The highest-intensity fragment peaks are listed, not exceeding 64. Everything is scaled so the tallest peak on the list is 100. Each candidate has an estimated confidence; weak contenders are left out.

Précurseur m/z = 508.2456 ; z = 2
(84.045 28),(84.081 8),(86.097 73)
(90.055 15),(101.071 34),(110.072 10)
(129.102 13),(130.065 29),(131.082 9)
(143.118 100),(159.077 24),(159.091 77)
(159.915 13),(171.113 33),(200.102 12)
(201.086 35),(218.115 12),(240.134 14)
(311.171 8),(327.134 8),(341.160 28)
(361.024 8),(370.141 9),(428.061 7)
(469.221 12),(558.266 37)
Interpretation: GLSAEPGWQA
Probability correct: 85%
Other candidates: other 15%
Molecular formula: C45H66N12O15
Calculated mass: 1014.4771 Da
Precursor mass error: -0.4 ppm
Explained intensity: 84%
Bond coverage: 4 of 9
Protein: Chromogranin-A (CHGA, P10645)
Residues: 216-225
Residues whose order the peaks leave open: G1-L2, S3-E5, P6-W8
Fragment assignments:
(84.045 28) [Imm-E-H2O],(84.081 8) [unassigned],(86.097 73) [Imm-L/I]
(90.055 15) [y1],(101.071 34) [Imm-Q],(110.072 10) [unassigned]
(129.102 13) [unassigned],(130.065 29) [unassigned],(131.082 9) [internal SA-CO]
(143.118 100) [a2],(159.077 24) [internal SA],(159.091 77) [Imm-W]
(159.915 13) [unassigned],(171.113 33) [b2],(200.102 12) [y2-H2O]
(201.086 35) [y2-NH3],(218.115 12) [y2],(240.134 14) [b3-H2O]
(311.171 8) [b4-H2O],(327.134 8) [unassigned],(341.160 28) [internal PGW]
(361.024 8) [unassigned],(370.141 9) [unassigned],(428.061 7) [unassigned]
(469.221 12) [internal PGWQ],(558.266 37) [y5]

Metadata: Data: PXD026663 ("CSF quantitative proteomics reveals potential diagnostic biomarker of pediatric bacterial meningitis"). The sample originates from Homo sapiens. Conditions of this sample: material: cerebrospinal fluid. Proteins were subjected to digestion with trypsin. Source instrument: Q Exactive. These are deconvoluted peaks, so an ion of higher charge, the precursor included, can appear at its 1+ m/z.